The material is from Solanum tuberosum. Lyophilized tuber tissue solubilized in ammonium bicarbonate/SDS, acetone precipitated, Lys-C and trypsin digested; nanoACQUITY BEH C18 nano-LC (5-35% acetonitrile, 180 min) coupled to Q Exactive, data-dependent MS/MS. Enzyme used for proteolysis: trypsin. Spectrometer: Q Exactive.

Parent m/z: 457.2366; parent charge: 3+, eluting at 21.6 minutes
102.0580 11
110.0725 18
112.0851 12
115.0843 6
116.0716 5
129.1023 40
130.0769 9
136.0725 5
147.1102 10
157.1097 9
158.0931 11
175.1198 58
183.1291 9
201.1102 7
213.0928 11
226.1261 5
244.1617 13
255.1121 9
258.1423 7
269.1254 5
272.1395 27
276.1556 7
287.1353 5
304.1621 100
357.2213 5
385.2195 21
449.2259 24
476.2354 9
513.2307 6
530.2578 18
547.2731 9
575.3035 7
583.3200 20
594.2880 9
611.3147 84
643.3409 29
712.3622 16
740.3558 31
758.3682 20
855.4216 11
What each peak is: immonium H (110.0725); y(1)-H2O (129.1023); y(1) (147.1102); y(2)-H2O (258.1423); y(2) (276.1556); y(4) (476.2354); y(5) (575.3035); y(6) (712.3622)
Best match: KVETAEHVAEEK
Reliability: 90%
Mods: none
Formula: C58H96N16O22
Monoisotopic mass: 1368.6885 Da
Error: -0.4 ppm
Matched intensity: 16%
Backbone bonds with an ion: 5 of 11
Species: Solanum tuberosum
Order not shown by the fragments: K1-E6, A9-E10